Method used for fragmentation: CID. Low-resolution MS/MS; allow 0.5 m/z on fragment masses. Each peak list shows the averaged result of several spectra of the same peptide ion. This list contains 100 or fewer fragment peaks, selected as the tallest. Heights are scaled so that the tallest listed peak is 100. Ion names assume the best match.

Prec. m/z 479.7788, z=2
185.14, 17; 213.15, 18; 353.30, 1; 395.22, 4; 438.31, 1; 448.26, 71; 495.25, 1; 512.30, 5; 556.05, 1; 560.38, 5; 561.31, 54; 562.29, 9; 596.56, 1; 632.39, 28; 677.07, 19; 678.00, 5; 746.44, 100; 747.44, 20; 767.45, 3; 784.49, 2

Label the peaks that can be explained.
  448.26 y3
  561.31 y4
  632.39 y5
  746.44 y6
  213.15 b2
  784.49 b7
  767.45 b7-NH3
  185.14 a2
  562.29 y4 isotope
  747.44 y6 isotope

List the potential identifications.
VLNAIIC(cam)R (0.99)

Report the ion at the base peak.
Ion y6 is the peak at m/z 746.44: the last 6 residues (NAIICR), charge 1+.

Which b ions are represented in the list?
b2 and b7.